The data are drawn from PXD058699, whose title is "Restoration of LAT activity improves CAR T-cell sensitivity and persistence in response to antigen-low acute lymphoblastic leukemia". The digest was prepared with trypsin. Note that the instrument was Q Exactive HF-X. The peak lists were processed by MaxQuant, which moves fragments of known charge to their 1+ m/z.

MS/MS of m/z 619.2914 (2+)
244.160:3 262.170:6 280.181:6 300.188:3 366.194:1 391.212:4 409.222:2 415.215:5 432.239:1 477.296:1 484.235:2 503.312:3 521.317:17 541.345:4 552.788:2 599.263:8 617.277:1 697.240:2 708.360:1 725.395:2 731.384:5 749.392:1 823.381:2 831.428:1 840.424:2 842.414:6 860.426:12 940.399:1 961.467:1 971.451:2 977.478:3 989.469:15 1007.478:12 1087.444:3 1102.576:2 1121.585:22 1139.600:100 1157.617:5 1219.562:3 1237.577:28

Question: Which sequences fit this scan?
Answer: R[Label:13C(6)]HDS[Phospho]DK[Label:2H(4)]EEK[Label:2H(4)]
How sure: 99%

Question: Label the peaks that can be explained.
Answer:
parent 1237.58
b8-98 989.47
b7-98 860.43
b5-98 599.26
y2-18 262.17
y2 280.18
b3 415.22
b6-98 731.38
y4 541.35
y3-18 391.21
b8 1087.44
b2 300.19
y8-98 977.48
b5 697.24
y6-98 725.40
b4-98 484.24
y3 409.22
y7-98 840.42
b7-18 940.40
b6-98^2 366.19

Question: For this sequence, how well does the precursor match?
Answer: The error is 0.0 ppm relative to the theoretical m/z of 619.2914.